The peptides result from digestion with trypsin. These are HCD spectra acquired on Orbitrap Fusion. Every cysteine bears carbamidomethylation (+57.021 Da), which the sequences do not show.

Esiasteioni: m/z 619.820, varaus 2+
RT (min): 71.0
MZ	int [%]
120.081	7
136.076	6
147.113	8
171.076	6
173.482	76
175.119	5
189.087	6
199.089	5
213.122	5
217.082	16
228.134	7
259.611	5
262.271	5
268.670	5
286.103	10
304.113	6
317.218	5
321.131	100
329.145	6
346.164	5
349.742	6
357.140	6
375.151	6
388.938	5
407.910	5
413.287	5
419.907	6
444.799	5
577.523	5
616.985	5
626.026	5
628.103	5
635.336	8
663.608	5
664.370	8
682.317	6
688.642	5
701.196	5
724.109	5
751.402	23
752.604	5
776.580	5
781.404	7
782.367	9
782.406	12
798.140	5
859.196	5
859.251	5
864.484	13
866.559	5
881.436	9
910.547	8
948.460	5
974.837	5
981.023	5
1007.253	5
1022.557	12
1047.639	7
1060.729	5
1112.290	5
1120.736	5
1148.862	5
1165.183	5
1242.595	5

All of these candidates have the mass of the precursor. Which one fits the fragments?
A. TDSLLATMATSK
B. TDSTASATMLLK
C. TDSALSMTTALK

Answer: C
Matched b and y fragment ions: 4 for A, 4 for B and 8 for C.

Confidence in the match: 99%
Ion assignments: y1 (147.113) | a2 (189.087) | b2 (217.082) | b3-H2O (286.103) | b3 (304.113) | b4-H2O (357.140) | b4 (375.151) | y6 (664.370) | y7 (751.402) | y8 (864.484) | y10 (1022.557)